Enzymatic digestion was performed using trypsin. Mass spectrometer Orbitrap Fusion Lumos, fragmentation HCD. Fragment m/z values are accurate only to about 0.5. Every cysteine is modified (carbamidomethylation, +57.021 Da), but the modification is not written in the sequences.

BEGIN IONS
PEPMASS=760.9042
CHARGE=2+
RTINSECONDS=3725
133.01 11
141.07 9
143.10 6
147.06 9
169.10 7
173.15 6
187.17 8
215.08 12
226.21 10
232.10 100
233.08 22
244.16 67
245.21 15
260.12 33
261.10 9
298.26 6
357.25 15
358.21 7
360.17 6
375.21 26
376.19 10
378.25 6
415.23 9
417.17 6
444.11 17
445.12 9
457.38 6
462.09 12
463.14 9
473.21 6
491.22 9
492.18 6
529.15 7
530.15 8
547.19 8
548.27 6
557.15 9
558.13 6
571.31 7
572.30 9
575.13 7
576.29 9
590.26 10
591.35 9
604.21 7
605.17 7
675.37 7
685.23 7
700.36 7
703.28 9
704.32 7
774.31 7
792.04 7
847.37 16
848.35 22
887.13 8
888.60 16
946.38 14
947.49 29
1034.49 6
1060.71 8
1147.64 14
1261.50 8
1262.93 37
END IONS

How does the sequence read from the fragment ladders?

Charge 2+ and m/z 760.9042 put the neutral mass of the precursor at 1519.794 Da.

From a start of water plus a proton (19.018), the y ions read from the C-terminal end:
y1 147.06: +128.04 = K/Q
y2 244.16: +97.10 = P
y3 357.25: +113.09 = L/I
y5 571.31: +214.06 = perhaps D + V, or L/I + T (order unknown)
y6 700.36: +129.05 = E
y7 847.37: +147.01 = F
y8 946.38: +99.01 = V
y? 1261.50: +315.12 = perhaps E + W (order unknown)
Interval from the last y ion to the full peptide (MH+): 259.30 = perhaps C(+57.02) + V, or K/Q + M (order unknown)

The b-ion series, read from the N-terminus, with a start of 1.007 (one proton):
b2 260.12: +259.11 = perhaps C(+57.02) + V, or K/Q + M (order unknown)
b3 375.21: +115.09 = D
b4 462.09: +86.88 = S
b5 575.13: +113.04 = L/I

These singly charged ions give only part of the sequence: (259.11 Da)DSLVFE(214.06 Da)LP(K/Q). L = Leu or Ile.

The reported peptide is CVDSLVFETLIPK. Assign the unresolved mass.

259.11 = C(+57.02)V (calculated 259.099)
214.06 = TL (calculated 214.132)
The whole peptide comes to 1519.796 Da, against 1519.794 measured.

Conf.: very high
Peak identities: 133.01: a1, 147.06: y1, 226.21: y2-H2O, 232.10: a2, 244.16: y2, 260.12: b2, 357.25: y3, 375.21: b3, 376.19: b3 isotope, 444.11: b4-H2O, 462.09: b4, 547.19: a5, 557.15: b5-H2O, 571.31: y5, 575.13: b5, 700.36: y6, 847.37: y7, 946.38: y8, 1034.49: b9-NH3, 1261.50: y11